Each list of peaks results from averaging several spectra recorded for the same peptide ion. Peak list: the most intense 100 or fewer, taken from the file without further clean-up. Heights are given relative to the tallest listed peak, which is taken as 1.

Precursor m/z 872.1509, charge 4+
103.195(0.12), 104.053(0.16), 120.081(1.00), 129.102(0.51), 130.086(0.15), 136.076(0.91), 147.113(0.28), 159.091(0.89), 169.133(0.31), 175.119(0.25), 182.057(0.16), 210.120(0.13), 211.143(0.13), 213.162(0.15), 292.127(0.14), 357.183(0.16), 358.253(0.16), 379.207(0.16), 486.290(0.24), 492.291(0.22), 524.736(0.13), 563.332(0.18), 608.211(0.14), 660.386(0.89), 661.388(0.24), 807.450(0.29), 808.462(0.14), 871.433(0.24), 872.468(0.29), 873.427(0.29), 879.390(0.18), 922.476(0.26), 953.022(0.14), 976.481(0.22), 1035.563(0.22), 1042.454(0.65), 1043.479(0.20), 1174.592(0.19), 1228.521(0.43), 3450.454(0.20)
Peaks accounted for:
- 104.053: imm M
- 120.081: imm F
- 136.076: imm Y
- 159.091: imm W
- 175.119: y1
- 379.207: y3
- 492.291: y4
- 563.332: y5
- 660.386: y6
- 661.388: y6 M+1
- 807.450: y7
- 808.462: y7 M+1
- 922.476: y8
- 1035.563: y9
Peptide: GQEHALEN(deam)YWPVMGVEFSEDMLDFPALFGR
Probability: 0.90
Formula: C159H225N37O48S2
Source protein: tRNA (guanine-N(7)-)-methyltransferase (trmB, P0A8I5)
Organism: Escherichia coli
Stretches of unproven order: G1-M21, F28-G29

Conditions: Organism(s): Escherichia coli. Fragmentation technique: HCD.